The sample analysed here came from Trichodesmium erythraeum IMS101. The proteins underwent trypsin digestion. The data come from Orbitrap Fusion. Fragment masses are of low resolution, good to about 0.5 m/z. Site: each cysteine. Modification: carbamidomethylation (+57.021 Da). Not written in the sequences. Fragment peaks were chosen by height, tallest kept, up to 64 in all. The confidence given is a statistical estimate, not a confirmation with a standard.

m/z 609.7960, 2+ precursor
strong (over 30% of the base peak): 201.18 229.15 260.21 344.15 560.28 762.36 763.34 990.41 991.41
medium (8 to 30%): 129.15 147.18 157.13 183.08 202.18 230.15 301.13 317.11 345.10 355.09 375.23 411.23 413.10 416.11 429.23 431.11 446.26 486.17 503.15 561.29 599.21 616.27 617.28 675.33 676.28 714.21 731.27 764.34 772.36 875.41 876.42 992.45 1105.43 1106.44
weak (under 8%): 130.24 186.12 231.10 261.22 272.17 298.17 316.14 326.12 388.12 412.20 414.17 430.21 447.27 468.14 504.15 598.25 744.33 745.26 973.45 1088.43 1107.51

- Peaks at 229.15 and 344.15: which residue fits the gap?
  Gap of 115.00 observed, consistent with residue mass 115.03 for aspartate (D).

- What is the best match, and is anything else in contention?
  LDDLSDNADLK, 0.99

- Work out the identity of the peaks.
  129.15 y1-H2O
147.18 y1
201.18 a2
229.15 b2
260.21 y2
316.14 a3
326.12 b3-H2O
344.15 b3
375.23 y3
429.23 a4 or y4-NH3
446.26 y4
447.27 y4 isotope
560.28 y5
561.29 y5 isotope
675.33 y6
676.28 y6 isotope
744.33 y7-H2O
762.36 y7
875.41 y8
973.45 y9-NH3
990.41 y9
1088.43 y10-NH3
1105.43 y10